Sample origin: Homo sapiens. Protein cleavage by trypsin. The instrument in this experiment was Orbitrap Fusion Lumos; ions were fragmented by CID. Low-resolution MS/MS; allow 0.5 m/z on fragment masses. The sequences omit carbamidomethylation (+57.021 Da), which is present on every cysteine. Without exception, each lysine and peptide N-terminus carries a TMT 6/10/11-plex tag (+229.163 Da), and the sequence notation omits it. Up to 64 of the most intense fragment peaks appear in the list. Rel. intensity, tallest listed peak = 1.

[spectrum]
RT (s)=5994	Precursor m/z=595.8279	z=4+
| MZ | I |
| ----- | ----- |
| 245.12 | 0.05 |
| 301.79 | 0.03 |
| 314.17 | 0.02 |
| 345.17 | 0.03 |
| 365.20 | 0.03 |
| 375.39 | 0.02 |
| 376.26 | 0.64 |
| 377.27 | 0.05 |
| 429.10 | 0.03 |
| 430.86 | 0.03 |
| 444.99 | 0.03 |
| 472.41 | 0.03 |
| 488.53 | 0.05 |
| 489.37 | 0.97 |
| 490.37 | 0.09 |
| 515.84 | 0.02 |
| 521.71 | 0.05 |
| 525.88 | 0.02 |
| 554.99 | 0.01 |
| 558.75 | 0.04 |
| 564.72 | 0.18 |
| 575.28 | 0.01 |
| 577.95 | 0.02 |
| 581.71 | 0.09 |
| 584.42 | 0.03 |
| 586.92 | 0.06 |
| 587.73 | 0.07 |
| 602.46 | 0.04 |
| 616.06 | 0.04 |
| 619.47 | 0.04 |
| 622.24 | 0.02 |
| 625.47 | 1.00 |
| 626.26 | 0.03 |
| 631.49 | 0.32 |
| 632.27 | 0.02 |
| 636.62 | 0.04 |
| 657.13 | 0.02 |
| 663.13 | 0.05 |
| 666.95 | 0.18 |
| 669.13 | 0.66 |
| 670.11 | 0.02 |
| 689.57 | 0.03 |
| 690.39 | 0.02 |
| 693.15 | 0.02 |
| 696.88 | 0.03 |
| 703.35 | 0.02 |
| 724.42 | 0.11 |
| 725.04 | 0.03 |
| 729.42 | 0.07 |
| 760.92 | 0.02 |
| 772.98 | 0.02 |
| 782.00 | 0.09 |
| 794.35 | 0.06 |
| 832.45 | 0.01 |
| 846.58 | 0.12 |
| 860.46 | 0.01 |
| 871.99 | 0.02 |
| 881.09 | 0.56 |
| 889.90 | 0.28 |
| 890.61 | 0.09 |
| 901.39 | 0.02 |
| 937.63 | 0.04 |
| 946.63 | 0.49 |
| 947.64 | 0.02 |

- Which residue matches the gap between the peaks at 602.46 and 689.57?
  A gap of 87.11 fits serine (S), residue mass 87.03.

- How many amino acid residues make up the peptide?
  Residues: 14.

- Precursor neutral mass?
  With 1.00728 as the proton mass, (m/z − 1.00728) × 4 = 2379.282 Da.

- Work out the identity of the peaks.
  376.26	y1
489.37	y2
602.46	y3
689.57	y4
729.42	b4
666.95	b7^2
724.42	b8^2
782.00	b9^2
846.58	b10^2
889.90	b11^2
946.63	b12^2
584.42	y3-H2O
881.09	b11-H2O^2
377.27	y1 13C
490.37	y2 13C
690.39	y4 13C

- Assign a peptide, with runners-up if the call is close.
  ELQEMDKDDESLIK (0.99)

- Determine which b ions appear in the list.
  b4, b7, b8, b9, b10, b11 and b12.

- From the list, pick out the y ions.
  y1, y2, y3 and y4.

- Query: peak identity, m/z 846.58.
  The peak at m/z 846.58 belongs to b10^2, i.e. the first 10 residues (ELQEMDKDDE), charge 2+.

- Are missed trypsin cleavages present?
  1 missed, following K7.